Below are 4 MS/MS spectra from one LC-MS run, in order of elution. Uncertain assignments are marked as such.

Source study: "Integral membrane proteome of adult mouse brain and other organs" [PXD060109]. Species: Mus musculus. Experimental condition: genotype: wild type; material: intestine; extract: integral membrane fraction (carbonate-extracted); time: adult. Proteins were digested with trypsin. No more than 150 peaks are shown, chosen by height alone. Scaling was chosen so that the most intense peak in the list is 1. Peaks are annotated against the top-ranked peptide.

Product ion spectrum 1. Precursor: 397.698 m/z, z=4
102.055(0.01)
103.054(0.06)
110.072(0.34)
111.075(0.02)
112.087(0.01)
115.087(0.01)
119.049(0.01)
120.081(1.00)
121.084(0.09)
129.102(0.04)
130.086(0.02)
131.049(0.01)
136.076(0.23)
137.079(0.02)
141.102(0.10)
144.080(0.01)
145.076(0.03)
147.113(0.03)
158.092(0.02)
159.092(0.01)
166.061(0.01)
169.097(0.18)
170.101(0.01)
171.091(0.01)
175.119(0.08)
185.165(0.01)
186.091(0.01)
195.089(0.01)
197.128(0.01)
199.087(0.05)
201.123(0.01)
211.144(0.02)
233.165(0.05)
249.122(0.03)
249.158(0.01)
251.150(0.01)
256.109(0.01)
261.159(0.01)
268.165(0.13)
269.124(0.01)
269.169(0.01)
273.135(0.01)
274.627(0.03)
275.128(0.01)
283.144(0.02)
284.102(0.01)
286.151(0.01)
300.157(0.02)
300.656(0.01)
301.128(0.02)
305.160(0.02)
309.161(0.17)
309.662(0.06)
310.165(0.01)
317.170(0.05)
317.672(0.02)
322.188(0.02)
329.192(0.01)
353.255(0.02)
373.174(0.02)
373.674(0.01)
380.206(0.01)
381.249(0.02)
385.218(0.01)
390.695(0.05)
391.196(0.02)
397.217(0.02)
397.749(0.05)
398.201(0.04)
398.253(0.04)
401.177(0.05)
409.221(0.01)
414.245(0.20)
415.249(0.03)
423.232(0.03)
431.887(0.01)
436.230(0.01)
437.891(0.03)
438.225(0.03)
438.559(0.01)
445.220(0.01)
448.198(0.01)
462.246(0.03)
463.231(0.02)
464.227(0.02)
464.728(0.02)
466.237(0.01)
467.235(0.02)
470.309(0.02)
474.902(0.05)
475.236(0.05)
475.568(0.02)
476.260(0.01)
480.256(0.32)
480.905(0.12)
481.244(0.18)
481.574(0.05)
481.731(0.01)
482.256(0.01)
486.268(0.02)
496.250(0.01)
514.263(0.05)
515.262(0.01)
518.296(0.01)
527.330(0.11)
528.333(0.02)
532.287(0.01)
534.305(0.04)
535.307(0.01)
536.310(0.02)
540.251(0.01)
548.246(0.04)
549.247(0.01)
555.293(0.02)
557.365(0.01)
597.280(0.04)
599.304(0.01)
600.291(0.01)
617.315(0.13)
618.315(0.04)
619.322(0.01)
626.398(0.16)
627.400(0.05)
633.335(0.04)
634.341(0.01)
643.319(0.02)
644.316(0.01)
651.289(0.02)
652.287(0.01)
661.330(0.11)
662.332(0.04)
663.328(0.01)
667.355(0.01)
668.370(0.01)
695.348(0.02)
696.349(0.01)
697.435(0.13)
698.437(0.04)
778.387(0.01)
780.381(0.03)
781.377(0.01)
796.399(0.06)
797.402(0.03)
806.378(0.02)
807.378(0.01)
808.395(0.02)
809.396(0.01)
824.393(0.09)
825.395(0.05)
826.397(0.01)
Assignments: [(102.055, "immonium E"), (110.072, "immonium H"), (111.075, "immonium H 13C"), (112.087, "immonium R-NH3"), (120.081, "immonium F"), (121.084, "immonium F 13C"), (136.076, "immonium Y"), (137.079, "immonium Y 13C"), (158.092, "y1-NH3"), (175.119, "y1"), (195.089, "HG internal"), (233.165, "LF-CO internal"), (249.122, "a2"), (261.159, "LF internal"), (273.135, "YH-CO internal"), (274.627, "b4++"), (275.128, "b4++ 13C"), (286.151, "ER internal"), (300.157, "y5-H2O++"), (300.656, "y5-H2O++ 13C"), (301.128, "YH internal"), (305.160, "y2-NH3"), (309.161, "y5++"), (309.662, "y5++ 13C"), (310.165, "y5++ 13C2"), (322.188, "y2"), (385.218, "RDL internal"), (390.695, "y6++"), (391.196, "y6++ 13C"), (401.177, "ERD internal"), (423.232, "y3"), (437.891, "y10+++"), (438.225, "y10+++ 13C"), (438.559, "y10+++ 13C2"), (448.198, "FYH internal"), (462.246, "y4-H2O"), (463.231, "y4-NH3"), (464.227, "y7++"), (464.728, "y7++ 13C"), (480.256, "y4"), (480.905, "y11+++"), (514.263, "ERDL internal"), (515.262, "ERDL internal 13C"), (532.287, "RDLF internal"), (548.246, "b4"), (549.247, "b4 13C"), (599.304, "y5-H2O"), (600.291, "y5-NH3"), (617.315, "y5"), (618.315, "y5 13C"), (619.322, "y5 13C2"), (633.335, "a5"), (634.341, "a5 13C"), (643.319, "b5-H2O"), (661.330, "b5"), (662.332, "b5 13C"), (780.381, "y6"), (808.395, "b6"), (809.396, "b6 13C")]
Possible sequences: {"FERDLFYHGTFR": 0.99}
Mods: none

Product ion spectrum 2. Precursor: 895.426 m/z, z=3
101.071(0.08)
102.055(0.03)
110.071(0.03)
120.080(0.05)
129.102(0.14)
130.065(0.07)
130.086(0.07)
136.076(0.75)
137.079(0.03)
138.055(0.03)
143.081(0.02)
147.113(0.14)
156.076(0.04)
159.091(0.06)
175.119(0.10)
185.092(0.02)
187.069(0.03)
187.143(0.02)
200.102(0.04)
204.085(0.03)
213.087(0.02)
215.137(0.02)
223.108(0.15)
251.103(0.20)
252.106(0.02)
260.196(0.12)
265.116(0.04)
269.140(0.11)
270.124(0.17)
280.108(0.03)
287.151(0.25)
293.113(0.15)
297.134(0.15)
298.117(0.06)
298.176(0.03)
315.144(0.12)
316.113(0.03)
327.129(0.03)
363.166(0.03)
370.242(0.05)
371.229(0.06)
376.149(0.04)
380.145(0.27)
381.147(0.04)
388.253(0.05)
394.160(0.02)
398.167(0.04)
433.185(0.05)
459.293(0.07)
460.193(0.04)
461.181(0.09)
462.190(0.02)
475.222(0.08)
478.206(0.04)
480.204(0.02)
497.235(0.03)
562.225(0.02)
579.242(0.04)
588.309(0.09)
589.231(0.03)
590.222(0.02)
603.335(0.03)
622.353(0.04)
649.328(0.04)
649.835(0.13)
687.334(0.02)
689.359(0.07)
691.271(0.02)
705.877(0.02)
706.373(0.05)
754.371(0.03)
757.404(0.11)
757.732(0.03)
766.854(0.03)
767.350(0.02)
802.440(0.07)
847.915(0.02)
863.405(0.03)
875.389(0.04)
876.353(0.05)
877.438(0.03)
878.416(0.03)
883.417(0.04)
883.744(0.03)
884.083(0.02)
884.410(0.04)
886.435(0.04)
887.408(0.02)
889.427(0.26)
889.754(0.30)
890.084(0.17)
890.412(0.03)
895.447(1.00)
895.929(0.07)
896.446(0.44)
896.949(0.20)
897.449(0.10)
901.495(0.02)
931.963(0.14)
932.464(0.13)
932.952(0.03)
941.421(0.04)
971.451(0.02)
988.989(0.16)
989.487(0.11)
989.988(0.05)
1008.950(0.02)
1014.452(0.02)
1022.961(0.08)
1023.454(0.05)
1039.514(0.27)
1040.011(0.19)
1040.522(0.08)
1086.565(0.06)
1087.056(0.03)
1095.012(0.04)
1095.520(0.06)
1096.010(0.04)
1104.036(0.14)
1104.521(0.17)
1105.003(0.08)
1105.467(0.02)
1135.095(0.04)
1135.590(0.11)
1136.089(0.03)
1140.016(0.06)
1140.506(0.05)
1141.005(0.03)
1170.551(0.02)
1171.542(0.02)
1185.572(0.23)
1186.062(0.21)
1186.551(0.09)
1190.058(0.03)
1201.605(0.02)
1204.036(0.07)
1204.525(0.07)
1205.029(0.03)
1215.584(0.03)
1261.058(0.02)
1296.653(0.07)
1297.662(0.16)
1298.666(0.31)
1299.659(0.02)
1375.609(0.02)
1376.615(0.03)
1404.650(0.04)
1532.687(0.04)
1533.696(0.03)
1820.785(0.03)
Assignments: [(101.071, "a1"), (102.055, "immonium E"), (129.102, "y1-H2O"), (130.086, "y1-NH3"), (136.076, "immonium Y"), (137.079, "immonium Y 13C"), (147.113, "y1"), (159.091, "immonium W"), (185.092, "PS internal"), (187.143, "TI-CO internal"), (200.102, "AQ internal"), (215.137, "TI internal"), (223.108, "YS-CO internal"), (251.103, "YS internal"), (252.106, "YS internal 13C"), (260.196, "y2"), (265.116, "YE-CO internal"), (287.151, "a2"), (293.113, "YE internal"), (297.134, "b2-H2O"), (298.117, "b2-NH3"), (315.144, "b2"), (363.166, "YAQ internal"), (370.242, "y3-H2O"), (371.229, "y3-NH3"), (376.149, "YET-H2O internal"), (388.253, "y3"), (394.160, "YET internal"), (398.167, "YYA internal"), (459.293, "y4"), (460.193, "b3-H2O"), (461.181, "b3-NH3"), (478.206, "b3"), (589.231, "b4-H2O"), (590.222, "b4-NH3"), (622.353, "y5"), (691.271, "b5-NH3"), (847.915, "y14++"), (863.405, "b14++"), (876.353, "b7-NH3"), (889.427, "precursor-H2O+++"), (889.754, "precursor-H2O+++ 13C"), (890.084, "precursor-H2O+++ 13C2"), (890.412, "precursor-H2O+++ 13C3"), (931.963, "y16++"), (932.464, "y16++ 13C"), (941.421, "b16-H2O++"), (988.989, "y17++"), (989.487, "y17++ 13C"), (989.988, "y17++ 13C2"), (1022.961, "b17-H2O++"), (1023.454, "b17-H2O++ 13C"), (1039.514, "y18++"), (1040.011, "y18++ 13C"), (1040.522, "y18++ 13C2"), (1095.012, "y19-H2O++"), (1095.520, "y19-H2O++ 13C"), (1104.036, "y19++"), (1104.521, "y9-H2O"), (1140.016, "b19-H2O++"), (1185.572, "y20++"), (1204.036, "b20-H2O++"), (1261.058, "b21-NH3++")]
Possible sequences: {"QWYETNAPSTIRDYSSYYAQIK": 0.99}
Mods: none

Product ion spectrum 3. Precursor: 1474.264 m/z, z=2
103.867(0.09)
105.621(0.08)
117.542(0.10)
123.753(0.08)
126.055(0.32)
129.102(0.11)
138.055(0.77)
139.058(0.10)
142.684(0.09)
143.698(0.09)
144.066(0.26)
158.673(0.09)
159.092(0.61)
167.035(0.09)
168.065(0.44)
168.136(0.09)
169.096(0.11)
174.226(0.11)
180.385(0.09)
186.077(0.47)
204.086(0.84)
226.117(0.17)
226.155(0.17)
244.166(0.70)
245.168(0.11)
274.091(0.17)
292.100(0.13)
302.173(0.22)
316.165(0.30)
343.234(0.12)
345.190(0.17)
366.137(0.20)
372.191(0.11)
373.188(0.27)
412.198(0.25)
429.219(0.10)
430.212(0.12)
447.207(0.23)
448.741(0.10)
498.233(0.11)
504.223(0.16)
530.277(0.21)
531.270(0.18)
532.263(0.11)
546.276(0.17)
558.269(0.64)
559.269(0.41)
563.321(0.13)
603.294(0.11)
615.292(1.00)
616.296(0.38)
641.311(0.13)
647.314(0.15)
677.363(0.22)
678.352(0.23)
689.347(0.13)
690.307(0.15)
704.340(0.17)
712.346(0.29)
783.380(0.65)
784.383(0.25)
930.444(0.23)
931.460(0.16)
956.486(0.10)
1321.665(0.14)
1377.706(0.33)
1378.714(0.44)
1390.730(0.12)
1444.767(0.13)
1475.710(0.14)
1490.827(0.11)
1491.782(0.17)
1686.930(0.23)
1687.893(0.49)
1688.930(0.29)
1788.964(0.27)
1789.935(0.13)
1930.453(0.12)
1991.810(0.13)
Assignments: [(129.102, "y1-H2O"), (159.092, "immonium W"), (226.117, "GPA internal"), (226.155, "y2-H2O"), (244.166, "y2"), (245.168, "y2 13C"), (316.165, "PAF internal"), (343.234, "y3"), (372.191, "b3"), (373.188, "PFQ internal"), (412.198, "WGPA internal"), (429.219, "MVTP internal"), (430.212, "GPFQ internal"), (447.207, "PAFM internal"), (530.277, "a4"), (546.276, "PAFMV internal"), (558.269, "b4"), (559.269, "b4 13C"), (563.321, "y5"), (615.292, "b5"), (616.296, "b5 13C"), (677.363, "y6"), (712.346, "b6"), (783.380, "b7"), (784.383, "b7 13C"), (930.444, "b8"), (1377.706, "y13"), (1378.714, "y13 13C"), (1490.827, "y14"), (1686.930, "y16")]
Possible sequences: {"[Gln->pyro-Glu]-QFLWGPAFMVTPVIGPFQTAVNGYVPK": 0.99}
Mods: cyclisation to pyroglutamate on the N-terminus

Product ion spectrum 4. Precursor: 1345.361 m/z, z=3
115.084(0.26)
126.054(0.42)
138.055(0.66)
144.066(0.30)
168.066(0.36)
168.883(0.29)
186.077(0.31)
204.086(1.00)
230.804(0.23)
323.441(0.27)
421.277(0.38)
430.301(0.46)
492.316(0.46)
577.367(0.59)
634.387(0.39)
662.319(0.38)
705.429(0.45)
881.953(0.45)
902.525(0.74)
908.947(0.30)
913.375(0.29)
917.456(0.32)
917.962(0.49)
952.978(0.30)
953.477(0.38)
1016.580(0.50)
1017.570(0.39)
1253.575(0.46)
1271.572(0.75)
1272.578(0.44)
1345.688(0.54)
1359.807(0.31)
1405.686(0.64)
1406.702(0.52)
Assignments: [(421.277, "LPPL internal"), (430.301, "y4"), (492.316, "PPLLA internal"), (577.367, "y5"), (902.525, "y8"), (913.375, "b8"), (1016.580, "y9"), (1253.575, "b12-H2O"), (1271.572, "b12"), (1272.578, "b12 13C"), (1405.686, "y12")]
Possible sequences: {"LSGQGYC[Carbamidomethyl]FSASLPPLLAAAAIEALNIMEENPDIFAVLK": 0.60}